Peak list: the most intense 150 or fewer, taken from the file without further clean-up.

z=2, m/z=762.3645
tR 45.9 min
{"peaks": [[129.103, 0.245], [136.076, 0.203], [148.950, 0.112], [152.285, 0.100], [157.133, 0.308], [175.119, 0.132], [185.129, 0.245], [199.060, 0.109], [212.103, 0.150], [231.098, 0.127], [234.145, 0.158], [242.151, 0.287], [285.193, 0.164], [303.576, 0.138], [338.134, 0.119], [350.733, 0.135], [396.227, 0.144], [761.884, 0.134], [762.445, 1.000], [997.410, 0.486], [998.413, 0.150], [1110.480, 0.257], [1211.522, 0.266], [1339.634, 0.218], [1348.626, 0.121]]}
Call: LAGATINEEEDFSK (0.90)
Chemical formula: C65H102N16O26 | Monoisotopic mass: 1522.7151 Da | Error: -0.4 ppm | Source protein: Integrin beta-6 (ITGB6, Q8SQB8) | Location: 651-664 | Protein's organism: Bos taurus | Stretches of unproven order: L1-A2, A4-T5, N7-F12, S13-K14
Matched peaks:
y1-H2O: 129.103
a2: 157.133
b2: 185.129
y2: 234.145
b3: 242.151
b5-H2O: 396.227
y8: 997.410
y8 iso1: 998.413
y9: 1110.480

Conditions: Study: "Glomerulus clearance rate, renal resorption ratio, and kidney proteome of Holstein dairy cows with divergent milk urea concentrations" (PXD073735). The sample was taken from Bos taurus. The sample: strain: German Holstein; material: kidney cortex and medulla; medium: total mixed ration, 15% crude protein. Enzyme used for proteolysis: trypsin. The peptides were measured on Q Exactive HF.